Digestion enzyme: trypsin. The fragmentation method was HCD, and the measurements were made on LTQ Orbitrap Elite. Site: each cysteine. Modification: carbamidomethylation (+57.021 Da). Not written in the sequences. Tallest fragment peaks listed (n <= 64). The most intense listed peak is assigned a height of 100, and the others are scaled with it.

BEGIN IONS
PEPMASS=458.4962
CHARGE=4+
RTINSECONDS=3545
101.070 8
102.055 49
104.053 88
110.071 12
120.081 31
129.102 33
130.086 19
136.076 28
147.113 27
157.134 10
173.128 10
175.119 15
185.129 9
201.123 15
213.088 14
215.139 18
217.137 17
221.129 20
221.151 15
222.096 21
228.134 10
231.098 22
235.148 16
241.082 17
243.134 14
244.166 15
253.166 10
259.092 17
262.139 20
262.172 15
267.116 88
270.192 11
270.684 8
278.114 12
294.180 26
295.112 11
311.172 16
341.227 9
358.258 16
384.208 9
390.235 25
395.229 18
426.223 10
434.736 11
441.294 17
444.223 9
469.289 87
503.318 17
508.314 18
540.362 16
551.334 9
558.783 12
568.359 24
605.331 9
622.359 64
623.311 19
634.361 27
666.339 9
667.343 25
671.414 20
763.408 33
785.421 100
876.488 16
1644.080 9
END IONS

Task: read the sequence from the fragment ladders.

A neutral mass of 1829.956 Da follows from the precursor at m/z 458.4962 with charge 4+.

y ions read from the C-terminal end; the starting point is water plus a proton (19.018):
y1 147.113: +128.095 = K
y2 262.139: +115.026 = D
y3 390.235: +128.096 = K
y4 503.318: +113.083 = L/I
y5 634.361: +131.043 = M
y6 763.408: +129.047 = E
y7 876.488: +113.080 = L/I
Subtract the last y ion from the whole peptide (MH+): 954.47 = an unresolved gap

b ions, from the N-terminus, starting at a proton (1.007):
b2 270.192: +269.185 = a gap that could be L/I + R
b3 341.227: +71.035 = A
b4 469.289: +128.062 = Q
b5 568.359: +99.070 = V

Between the cleavages of b 568.359 and y 876.488, by the precursor mass: 387.12 = an unresolved gap

Sequence with mass gaps: {269.185}AQV{387.12}LEMLKDK. L stands for leucine or isoleucine, which have the same mass.

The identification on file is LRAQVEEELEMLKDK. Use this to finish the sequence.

269.185 Da is LR, whose residues add up to 269.185.
387.12 Da is EEE, whose residues add up to 387.128.
The peptide's calculated mass is 1829.956 Da.

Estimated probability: 0.99
Interpreted peaks: y1 = 147.113, y2 = 262.139, y3 = 390.235, y4 = 503.318, y5 = 634.361, y6 = 763.408, y7 = 876.488, b2 = 270.192, b3 = 341.227, b4 = 469.289, b4++ = 235.148, b5 = 568.359, b13++ = 785.421, y1-H2O = 129.102, y1-NH3 = 130.086, y9-H2O++ = 558.783, y10-H2O++ = 623.311, b2-NH3 = 253.166, b5-NH3 = 551.334, a4 = 441.294, a5 = 540.362, imm(Q) = 101.070, imm(E) = 102.055, imm(M) = 104.053